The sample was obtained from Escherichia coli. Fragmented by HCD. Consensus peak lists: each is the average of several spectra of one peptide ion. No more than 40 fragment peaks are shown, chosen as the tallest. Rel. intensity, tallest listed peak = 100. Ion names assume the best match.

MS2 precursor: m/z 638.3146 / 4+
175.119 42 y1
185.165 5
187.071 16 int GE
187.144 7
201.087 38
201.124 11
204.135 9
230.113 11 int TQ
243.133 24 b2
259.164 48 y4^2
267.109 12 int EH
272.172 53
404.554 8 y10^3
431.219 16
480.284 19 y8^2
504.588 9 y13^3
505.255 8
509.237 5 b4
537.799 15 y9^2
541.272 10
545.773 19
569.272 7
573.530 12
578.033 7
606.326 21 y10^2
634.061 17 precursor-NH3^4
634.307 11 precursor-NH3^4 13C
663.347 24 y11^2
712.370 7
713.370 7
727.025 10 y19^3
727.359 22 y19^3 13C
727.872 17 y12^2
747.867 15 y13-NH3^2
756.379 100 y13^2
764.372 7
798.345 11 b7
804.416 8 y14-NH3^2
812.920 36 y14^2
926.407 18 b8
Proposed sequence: LEEHGMTQLGENHDITLDVSRR, probability 99%
PTMs: none
Molecular formula: C105H172N34O38S
Taxon: Escherichia coli